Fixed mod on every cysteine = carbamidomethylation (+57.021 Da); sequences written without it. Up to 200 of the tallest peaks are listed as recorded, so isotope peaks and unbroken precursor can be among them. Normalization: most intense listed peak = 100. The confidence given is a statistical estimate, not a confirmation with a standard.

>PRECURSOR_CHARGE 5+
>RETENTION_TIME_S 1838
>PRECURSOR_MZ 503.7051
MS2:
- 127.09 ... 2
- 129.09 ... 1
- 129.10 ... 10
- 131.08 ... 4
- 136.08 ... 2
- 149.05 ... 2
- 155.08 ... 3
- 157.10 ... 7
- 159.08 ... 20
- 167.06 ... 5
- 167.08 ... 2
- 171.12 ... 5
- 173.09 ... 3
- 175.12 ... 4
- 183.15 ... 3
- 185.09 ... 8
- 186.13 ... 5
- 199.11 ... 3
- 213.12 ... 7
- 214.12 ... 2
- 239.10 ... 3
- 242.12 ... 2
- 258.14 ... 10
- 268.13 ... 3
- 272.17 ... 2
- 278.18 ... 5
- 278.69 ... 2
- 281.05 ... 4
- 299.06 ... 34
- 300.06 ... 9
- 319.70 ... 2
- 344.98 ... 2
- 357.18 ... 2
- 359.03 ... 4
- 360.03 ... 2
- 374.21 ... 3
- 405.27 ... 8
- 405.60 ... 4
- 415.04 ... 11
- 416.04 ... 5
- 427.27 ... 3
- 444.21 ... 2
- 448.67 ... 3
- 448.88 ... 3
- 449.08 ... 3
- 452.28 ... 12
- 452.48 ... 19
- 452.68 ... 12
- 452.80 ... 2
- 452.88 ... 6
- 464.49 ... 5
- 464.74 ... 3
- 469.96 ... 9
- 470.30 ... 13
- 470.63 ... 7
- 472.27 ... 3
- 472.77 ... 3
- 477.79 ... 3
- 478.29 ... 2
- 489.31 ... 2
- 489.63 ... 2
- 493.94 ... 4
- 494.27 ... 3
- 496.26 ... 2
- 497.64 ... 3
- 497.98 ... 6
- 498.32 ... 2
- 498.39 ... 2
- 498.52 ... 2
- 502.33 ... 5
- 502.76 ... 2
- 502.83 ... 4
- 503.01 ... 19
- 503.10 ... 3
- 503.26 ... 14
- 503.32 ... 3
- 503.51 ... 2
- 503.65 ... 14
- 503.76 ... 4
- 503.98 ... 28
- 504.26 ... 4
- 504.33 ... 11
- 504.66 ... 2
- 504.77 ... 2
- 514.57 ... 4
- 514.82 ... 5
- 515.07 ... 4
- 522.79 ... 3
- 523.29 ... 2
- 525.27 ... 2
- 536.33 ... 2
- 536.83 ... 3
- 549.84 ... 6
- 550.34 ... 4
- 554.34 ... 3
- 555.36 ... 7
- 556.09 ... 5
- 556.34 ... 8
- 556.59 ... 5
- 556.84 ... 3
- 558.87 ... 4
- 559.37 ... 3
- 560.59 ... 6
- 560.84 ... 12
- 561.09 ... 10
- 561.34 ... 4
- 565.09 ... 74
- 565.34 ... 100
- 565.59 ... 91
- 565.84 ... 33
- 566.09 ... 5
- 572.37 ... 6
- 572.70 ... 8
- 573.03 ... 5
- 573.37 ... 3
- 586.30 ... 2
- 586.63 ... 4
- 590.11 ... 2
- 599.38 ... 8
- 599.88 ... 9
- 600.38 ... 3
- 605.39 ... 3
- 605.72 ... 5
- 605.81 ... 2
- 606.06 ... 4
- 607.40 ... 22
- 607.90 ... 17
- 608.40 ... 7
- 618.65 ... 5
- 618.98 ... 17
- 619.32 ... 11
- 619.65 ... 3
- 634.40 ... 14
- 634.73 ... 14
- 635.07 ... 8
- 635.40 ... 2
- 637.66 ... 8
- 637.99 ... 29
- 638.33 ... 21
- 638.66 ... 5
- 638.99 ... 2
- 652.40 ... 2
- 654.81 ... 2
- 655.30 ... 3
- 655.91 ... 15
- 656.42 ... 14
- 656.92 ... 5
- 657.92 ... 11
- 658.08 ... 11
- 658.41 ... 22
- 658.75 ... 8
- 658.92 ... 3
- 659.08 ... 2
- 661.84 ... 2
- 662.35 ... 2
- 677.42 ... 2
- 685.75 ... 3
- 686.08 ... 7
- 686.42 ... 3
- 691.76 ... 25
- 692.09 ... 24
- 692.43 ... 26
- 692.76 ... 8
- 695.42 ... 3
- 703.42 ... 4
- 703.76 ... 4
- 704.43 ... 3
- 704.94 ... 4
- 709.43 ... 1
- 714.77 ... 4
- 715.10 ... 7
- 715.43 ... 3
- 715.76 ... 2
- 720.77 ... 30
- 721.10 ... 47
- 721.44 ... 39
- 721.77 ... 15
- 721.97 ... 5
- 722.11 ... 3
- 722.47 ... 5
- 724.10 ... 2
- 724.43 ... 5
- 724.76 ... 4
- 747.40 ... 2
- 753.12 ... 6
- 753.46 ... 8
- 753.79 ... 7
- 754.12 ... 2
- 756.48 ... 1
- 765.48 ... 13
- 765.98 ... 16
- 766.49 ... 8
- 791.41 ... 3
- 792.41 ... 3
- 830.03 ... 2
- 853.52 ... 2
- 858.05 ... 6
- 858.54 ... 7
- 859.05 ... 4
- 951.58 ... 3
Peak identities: 721.10 y20^3+ iso1, 721.44 y20^3+ iso2, 720.77 y20^3+, 692.43 y19^3+ iso2, 691.76 y19^3+, 692.09 y19^3+ iso1, 658.41 y18^3+ iso1, 607.40 y10^2+, 159.08 b2, 452.48 y21^5+ iso1, 607.90 y10^2+ iso1, 765.98 y13^2+ iso1, 721.77 y20^3+ iso3, 634.40 y17^3+, 634.73 y17^3+ iso1, 765.48 y13^2+, 452.28 y21^5+, 452.68 y21^5+ iso2, 657.92 y11^2+, 658.08 y18^3+, 258.14 b3, 753.46 y21^3+ iso1, 572.70 y15^3+ iso1, 635.07 y17^3+ iso2, 658.75 y18^3+ iso2, 692.76 y19^3+ iso3, 405.27 y10^3+, 766.49 y13^2+ iso2, 753.79 y21^3+ iso2, 858.54 y15^2+ iso1, 608.40 y10^2+ iso2, 753.12 y21^3+, 858.05 y15^2+, 572.37 y15^3+, 452.88 y21^5+ iso3, 721.97 y12^2+, 573.03 y15^3+ iso2, 722.47 y12^2+ iso1, 859.05 y15^2+ iso2, 405.60 y10^3+ iso1, 131.08 a2, 558.87 y9^2+, 175.12 y1, 605.39 y16^3+, 559.37 y9^2+ iso1, 573.37 y15^3+ iso3, 635.40 y17^3+ iso3, 525.27 b6-H2O, 452.80 y7^2+, 754.12 y21^3+ iso3, 659.08 y18^3+ iso3, 756.48 y13-H2O^2+
Possible sequences: {"TGVPSTASVGKSKTPLVARKKVFR": 0.99}
Molecular formula: C112H196N34O31; Protein match: Protein ITPRID2 (ITPRID2, P28290); Precursor neutral mass: 2513.489 Da; Residues the ladder does not order: T1-G2, G10-K11, L16-V17, A18-F23

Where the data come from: The sample material stems from Homo sapiens. Protease for the digest: trypsin. Precursors were fragmented using HCD.